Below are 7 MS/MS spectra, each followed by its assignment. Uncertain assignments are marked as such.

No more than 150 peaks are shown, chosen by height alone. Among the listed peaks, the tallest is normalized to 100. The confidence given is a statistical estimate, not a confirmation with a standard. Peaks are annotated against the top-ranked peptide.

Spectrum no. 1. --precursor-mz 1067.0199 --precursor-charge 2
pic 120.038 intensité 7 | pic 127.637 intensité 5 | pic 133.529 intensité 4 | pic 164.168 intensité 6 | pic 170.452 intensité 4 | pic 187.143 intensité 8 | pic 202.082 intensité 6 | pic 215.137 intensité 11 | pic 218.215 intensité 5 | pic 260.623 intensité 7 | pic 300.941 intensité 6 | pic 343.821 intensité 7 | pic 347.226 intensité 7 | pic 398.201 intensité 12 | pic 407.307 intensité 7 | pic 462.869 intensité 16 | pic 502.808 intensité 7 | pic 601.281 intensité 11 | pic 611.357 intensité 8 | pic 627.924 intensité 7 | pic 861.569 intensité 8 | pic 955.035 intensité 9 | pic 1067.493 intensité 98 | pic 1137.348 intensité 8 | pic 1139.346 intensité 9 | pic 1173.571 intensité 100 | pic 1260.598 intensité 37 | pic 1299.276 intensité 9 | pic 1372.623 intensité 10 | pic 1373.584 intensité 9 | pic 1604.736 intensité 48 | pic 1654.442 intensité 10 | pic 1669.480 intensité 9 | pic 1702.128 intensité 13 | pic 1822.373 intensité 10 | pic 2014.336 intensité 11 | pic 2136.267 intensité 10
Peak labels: y3 +SLK at 347.226, y11 at 1173.571, y12 +S at 1260.598, y15 +SEQ at 1604.736, b2 +TL at 215.137, b4-H2O at 398.201, a2 at 187.143, int. NS at 202.082
Putative IDs:
1) TLNSISEQSPSGNEDQVSLK (prob. 90%)
Modifications: none | Calculated monoisotopic mass: 2132.0233 Da | Matched intensity: 41% | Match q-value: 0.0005 | Residues whose order the peaks leave open: T1-L2, N3-I5, S6-Q8, P10-V17, S18-K20

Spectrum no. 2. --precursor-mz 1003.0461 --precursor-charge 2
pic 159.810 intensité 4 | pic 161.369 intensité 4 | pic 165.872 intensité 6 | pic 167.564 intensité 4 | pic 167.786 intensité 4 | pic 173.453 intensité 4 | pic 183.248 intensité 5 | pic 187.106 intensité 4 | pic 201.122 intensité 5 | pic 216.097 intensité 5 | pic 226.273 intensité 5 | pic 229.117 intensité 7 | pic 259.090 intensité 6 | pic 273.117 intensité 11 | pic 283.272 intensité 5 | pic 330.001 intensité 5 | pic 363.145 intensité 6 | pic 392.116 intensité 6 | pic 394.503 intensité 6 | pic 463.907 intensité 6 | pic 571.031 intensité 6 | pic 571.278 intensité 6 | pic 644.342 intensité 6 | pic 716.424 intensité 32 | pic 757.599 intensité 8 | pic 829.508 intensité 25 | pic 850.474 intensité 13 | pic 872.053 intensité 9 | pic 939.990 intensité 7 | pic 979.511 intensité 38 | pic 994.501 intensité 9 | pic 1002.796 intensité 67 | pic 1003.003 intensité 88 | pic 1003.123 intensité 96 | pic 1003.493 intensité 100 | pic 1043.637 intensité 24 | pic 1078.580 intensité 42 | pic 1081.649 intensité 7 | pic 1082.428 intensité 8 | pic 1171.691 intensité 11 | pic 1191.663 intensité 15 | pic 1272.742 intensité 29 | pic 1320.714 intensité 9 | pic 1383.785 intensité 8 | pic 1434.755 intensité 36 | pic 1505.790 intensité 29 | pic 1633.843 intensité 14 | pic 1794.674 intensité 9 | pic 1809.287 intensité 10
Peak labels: y6 at 716.424, y7 +L at 829.508, y9 +TL at 1043.637, y10 +Q at 1171.691, y11 +T at 1272.742, b2 +EV at 229.117, y12-H2O at 1383.785, a2 at 201.122
Putative IDs:
1) EVVFEETQTLLSQIQLK (prob. 90%)
Modifications: none | Calculated monoisotopic mass: 2004.0779 Da | Matched intensity: 16% | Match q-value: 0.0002 | Residues whose order the peaks leave open: E1-V2, V3-E6, T9-L10, S12-K17

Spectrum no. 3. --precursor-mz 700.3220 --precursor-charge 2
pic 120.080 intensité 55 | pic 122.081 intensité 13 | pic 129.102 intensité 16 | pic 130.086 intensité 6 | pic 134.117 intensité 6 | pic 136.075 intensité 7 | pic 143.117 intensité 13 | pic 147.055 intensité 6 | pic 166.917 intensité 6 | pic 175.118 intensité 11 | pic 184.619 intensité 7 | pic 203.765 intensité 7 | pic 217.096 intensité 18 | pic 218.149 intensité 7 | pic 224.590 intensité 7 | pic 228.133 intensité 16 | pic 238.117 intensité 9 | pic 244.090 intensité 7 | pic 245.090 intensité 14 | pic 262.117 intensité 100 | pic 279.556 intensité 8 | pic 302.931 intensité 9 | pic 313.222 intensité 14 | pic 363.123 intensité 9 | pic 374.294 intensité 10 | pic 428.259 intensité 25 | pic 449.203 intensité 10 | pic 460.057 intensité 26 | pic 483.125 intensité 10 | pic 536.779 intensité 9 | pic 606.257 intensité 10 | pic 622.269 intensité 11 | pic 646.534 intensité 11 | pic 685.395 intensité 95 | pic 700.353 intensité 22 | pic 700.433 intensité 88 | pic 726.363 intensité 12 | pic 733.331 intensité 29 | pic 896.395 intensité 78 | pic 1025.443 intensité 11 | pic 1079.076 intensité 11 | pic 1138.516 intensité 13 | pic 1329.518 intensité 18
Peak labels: y2 +AK at 218.149, y7 at 733.331, y8 +Y at 896.395, y9 +E at 1025.443, y10 +L at 1138.516, b2 +FN at 262.117, y1-H2O at 129.102, y1-NH3 at 130.086, b2-NH3 at 245.090, int. NL at 228.133, imm F at 120.080, imm Y at 136.075
Putative IDs:
1) FNLEYAAEDEAK (prob. 90%)
Modifications: none | Calculated monoisotopic mass: 1398.6303 Da | Matched intensity: 40% | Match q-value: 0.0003 | Residues whose order the peaks leave open: F1-N2, A6-E10, A11-K12

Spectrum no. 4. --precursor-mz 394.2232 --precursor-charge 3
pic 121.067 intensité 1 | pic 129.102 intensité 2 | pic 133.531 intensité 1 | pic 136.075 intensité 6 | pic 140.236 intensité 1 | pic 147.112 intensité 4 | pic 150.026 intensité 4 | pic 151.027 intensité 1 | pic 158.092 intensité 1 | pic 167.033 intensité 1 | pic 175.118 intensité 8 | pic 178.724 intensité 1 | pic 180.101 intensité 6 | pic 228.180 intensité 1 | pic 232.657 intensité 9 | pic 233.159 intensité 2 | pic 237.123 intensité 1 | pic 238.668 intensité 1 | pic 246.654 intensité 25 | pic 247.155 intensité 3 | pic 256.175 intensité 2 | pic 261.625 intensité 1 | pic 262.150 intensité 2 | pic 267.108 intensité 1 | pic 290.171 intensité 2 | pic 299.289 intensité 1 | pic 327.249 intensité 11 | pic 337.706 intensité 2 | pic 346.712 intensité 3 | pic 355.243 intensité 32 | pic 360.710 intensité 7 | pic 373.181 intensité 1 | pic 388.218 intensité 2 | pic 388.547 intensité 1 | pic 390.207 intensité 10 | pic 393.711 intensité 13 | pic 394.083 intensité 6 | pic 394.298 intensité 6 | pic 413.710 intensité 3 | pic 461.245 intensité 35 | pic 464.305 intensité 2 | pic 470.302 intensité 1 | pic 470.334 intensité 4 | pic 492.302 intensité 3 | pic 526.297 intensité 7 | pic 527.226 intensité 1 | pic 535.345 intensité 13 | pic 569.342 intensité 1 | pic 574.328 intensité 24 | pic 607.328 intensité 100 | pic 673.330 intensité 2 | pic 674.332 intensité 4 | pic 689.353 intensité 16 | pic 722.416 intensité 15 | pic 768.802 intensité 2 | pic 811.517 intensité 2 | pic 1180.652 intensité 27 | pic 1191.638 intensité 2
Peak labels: y1 +R at 175.118, y2 +S at 262.150, y3 +Q at 390.207, y4 +A at 461.245, y5 +L at 574.328, y6 +D at 689.353, y7(2+) +H at 413.710, b2 +RV at 256.175, b3 +V at 355.243, b4 +H at 492.302, b4(2+) at 246.654, b5 +D at 607.328, b6(2+) +L at 360.710, y1-NH3 at 158.092, y3-NH3 at 373.181, a2 at 228.180, a3 at 327.249, a4 at 464.305, p-H2O(3+) at 388.218, p-NH3(3+) at 388.547, p at 1180.652, b4(2+) M+1 at 247.155
Putative IDs:
1) RVVHDLAQSR (prob. 99%)
Modifications: none | Calculated monoisotopic mass: 1179.6473 Da | Matched intensity: 71% | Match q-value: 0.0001 | Residues whose order the peaks leave open: R1-V2

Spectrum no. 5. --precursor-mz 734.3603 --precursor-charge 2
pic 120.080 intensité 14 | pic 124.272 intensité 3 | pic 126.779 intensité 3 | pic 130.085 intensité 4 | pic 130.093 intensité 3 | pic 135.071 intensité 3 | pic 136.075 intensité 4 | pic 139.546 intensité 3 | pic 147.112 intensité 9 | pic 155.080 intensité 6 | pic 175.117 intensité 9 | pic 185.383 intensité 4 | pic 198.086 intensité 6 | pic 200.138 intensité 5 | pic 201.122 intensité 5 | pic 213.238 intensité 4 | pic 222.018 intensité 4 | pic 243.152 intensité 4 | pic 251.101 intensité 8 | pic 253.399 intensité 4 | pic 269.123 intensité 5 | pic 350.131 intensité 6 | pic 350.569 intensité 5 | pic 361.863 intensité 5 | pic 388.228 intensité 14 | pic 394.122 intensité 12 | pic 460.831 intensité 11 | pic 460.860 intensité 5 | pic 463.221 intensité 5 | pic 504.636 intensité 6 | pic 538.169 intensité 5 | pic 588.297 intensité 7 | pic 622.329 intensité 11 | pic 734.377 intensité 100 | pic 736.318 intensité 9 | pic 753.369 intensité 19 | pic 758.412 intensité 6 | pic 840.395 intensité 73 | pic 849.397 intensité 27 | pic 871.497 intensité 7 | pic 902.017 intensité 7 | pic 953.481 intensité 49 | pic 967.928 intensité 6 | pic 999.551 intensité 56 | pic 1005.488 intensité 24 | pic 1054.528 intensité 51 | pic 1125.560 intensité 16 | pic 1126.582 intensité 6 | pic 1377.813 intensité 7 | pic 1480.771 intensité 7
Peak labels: y1 +R at 175.117, y7 at 736.318, y8 +I at 849.397, b3 +FSD at 350.131, b4 +L at 463.221, b10 at 1005.488, imm F at 120.080
Putative IDs:
1) FSDLGVISGENSSR (prob. 90%)
Modifications: none | Calculated monoisotopic mass: 1466.7001 Da | Matched intensity: 14% | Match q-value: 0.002 | Residues whose order the peaks leave open: F1-D3, G5-V6, S8-E10, N11-S13

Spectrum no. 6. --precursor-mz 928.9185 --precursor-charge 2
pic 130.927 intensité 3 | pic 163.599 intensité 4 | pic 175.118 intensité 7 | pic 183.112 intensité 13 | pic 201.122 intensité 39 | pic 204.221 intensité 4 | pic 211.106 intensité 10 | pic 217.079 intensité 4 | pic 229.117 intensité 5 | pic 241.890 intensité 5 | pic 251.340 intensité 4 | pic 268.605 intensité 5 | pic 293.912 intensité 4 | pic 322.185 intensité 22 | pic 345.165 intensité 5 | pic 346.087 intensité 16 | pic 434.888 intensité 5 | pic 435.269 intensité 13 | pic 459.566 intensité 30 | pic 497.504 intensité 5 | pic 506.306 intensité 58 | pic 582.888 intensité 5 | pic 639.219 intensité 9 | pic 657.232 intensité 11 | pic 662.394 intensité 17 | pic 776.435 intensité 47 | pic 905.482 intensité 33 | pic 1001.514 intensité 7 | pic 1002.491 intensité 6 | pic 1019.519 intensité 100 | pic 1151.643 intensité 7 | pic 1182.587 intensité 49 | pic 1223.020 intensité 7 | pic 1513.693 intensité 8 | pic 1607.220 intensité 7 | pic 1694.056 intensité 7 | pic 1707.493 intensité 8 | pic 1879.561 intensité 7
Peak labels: y1 +R at 175.118, y2 +F at 322.185, y3 +L at 435.269, y4 +A at 506.306, y6 +GV at 662.394, y7 +N at 776.435, y8 +E at 905.482, y9 +N at 1019.519, y10 +Y at 1182.587, y13 +DDT at 1513.693, b2 +EV at 229.117, y9-H2O at 1001.514, y9-NH3 at 1002.491, b2-H2O at 211.106, b6-H2O at 657.232, a2 at 201.122, int. DT at 217.079, int. DDD at 346.087
Putative IDs:
1) EVDDDTYNENGVALFR (prob. 99%)
Modifications: none | Calculated monoisotopic mass: 1855.8224 Da | Matched intensity: 76% | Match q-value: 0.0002 | Residues whose order the peaks leave open: E1-V2, D4-T6, G11-V12

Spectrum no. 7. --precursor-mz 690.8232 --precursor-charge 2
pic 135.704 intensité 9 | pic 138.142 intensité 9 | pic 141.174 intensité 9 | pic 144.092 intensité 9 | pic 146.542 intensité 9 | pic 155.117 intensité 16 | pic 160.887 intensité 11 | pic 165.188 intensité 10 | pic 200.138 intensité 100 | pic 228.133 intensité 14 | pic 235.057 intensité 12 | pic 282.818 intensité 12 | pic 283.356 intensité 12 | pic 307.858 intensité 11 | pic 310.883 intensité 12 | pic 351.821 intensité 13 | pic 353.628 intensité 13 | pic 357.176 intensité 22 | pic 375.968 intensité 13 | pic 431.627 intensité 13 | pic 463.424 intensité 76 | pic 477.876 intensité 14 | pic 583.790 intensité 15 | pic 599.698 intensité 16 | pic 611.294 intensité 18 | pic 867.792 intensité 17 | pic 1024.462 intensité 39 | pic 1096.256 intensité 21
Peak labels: y9 at 1024.462, b2 +NL at 228.133, b3 +E at 357.176, a2 at 200.138
Putative IDs:
1) NLEANYQENGTK (prob. 60%)

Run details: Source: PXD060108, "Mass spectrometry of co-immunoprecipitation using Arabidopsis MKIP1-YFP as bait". The sample analysed here came from Arabidopsis thaliana. Co-immunoprecipitation with anti-YFP beads coupled to shotgun proteomics was used to identify proteins bound to the plastid protein MKIP1 in Arabidopsis lines expressing MKIP1-YFP, with untransformed wild-type (Col-0) plants as controls. Three independent experiments with multiple replicate plants were analysed separately. Digestion protease: trypsin. Acquisition instrument: Q Exactive. Fragments with a clear isotope pattern were recalculated as singly charged ions.